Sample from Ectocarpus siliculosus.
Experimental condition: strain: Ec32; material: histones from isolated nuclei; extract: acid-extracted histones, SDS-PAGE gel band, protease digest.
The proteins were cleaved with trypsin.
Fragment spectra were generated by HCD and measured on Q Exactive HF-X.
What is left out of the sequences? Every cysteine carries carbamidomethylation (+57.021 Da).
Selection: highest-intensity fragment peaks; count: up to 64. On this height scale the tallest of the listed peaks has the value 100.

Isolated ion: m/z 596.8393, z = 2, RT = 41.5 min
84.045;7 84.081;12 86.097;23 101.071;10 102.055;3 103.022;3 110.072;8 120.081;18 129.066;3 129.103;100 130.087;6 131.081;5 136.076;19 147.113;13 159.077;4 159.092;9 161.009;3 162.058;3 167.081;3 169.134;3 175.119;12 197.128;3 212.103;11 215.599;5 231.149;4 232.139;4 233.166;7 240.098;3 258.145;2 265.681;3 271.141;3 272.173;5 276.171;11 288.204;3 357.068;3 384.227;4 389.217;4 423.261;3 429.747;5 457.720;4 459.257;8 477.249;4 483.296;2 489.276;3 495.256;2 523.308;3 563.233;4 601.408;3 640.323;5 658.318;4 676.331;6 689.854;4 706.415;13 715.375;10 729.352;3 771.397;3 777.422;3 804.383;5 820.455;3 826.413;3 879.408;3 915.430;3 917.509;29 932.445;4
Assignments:
- y1, 147.113
- y3, 423.261
- y6, 706.415
- y7, 820.455
- y8, 917.509
- y8^2, 459.257
- y9^2, 523.308
- b2, 276.171
- y1-H2O, 129.103
- y1-NH3, 130.087
- internal-PNPSV, 495.256
- internal-PNPSVY, 658.318
- Imm-K-NH3, 84.081
- Imm-L/I, 86.097
- Imm-F, 120.081
- Imm-Y, 136.076
Best candidate: FKPNPSVYLK
Certainty: high
Runners-up: none
PTMs: none; Formula: C58H89N13O14; Error: -1.0 ppm; Intensity explained: 55%; Backbone bonds with an ion: 6 of 9; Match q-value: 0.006; Protein: Haloacid dehalogenase-like hydrolase (Esi_0100_0020, D8LC90); Species: Ectocarpus siliculosus; Stretches of unproven order: P5-V7, Y8-L9
Probably mixed in: IFQQIESDGR (2+), giving y1 175.119, y2 232.139, b3 389.217, y6 676.331, y7 804.383, y8 932.445